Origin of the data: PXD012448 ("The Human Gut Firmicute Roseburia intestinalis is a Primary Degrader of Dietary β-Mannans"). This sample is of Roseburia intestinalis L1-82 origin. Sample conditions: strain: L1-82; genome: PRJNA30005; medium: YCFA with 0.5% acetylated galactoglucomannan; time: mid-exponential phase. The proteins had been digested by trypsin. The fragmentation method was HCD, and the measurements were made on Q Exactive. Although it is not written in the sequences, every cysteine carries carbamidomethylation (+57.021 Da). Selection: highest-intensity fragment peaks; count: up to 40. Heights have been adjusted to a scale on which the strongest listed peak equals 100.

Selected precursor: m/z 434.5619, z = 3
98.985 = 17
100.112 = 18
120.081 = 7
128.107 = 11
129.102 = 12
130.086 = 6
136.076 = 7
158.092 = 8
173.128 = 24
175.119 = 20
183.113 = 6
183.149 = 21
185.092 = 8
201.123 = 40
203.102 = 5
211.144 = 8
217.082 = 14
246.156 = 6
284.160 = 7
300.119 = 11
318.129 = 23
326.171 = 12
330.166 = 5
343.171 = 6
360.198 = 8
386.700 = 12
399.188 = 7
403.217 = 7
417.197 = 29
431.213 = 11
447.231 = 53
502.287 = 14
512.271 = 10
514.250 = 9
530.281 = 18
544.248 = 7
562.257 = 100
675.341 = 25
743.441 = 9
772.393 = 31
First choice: VTTDIPLDSNAR
Assignment confidence: 99%
Not ruled out: -
Modified residues: none
Formula: C54H92N16O21
Precursor mass error: +1.2 ppm
Bonds covered: 9 of 11
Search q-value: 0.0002
Source protein: Membrane-associated protease 1 (RIL182_02785, C7GEE9)
Protein's organism: Roseburia intestinalis
Precursor neutral mass: 1300.664 Da
Residues whose order the peaks leave open: V1-T2, T3-D4
Peak assignments:
* 158.092 = y1-NH3
* 173.128 = a2
* 175.119 = y1
* 183.113 = b2-H2O
* 183.149 = internal-IP-CO
* 185.092 = internal-TT-H2O
* 201.123 = b2
* 203.102 = internal-TT
* 211.144 = internal-IP
* 217.082 = internal-TD
* 246.156 = y2
* 284.160 = b3-H2O
* 300.119 = internal-TTD-H2O
* 318.129 = internal-TTD
* 326.171 = internal-DIP
* 330.166 = internal-TDI
* 343.171 = y3-NH3
* 360.198 = y3
* 386.700 = y7++
* 399.188 = b4-H2O
* 417.197 = b4
* 431.213 = internal-TTDI
* 447.231 = y4
* 502.287 = a5
* 512.271 = b5-H2O
* 530.281 = b5
* 544.248 = y5-H2O
* 562.257 = y5
* 675.341 = y6
* 772.393 = y7